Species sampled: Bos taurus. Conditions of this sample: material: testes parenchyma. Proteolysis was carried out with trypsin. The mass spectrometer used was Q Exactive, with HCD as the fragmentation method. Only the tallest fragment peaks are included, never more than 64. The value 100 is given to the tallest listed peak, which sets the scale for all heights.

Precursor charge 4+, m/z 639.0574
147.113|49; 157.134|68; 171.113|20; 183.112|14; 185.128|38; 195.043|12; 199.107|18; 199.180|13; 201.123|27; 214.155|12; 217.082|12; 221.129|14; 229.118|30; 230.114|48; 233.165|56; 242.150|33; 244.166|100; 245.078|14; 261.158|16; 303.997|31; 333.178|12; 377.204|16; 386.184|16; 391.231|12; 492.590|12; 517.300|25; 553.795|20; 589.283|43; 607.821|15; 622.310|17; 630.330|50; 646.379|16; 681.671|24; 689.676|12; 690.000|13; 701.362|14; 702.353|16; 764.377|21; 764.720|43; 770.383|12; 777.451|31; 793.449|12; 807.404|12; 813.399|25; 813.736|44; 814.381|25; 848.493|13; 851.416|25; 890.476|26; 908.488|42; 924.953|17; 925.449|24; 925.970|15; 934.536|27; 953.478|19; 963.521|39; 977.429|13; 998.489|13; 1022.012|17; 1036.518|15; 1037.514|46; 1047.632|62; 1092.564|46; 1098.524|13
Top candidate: LDEEAFFYHSN(+0.98)C(+57.02)REPGIAGLVK
Reliability: more likely than not
Fragment assignments: {"147.113": "y1", "201.123": "a2", "229.118": "b2", "244.166": "y5²⁺", "689.676": "y18³⁺", "701.362": "y13²⁺", "851.416": "y15²⁺", "924.953": "y16²⁺", "925.449": "y16²⁺ M+1", "998.489": "y17²⁺", "1098.524": "y19²⁺"}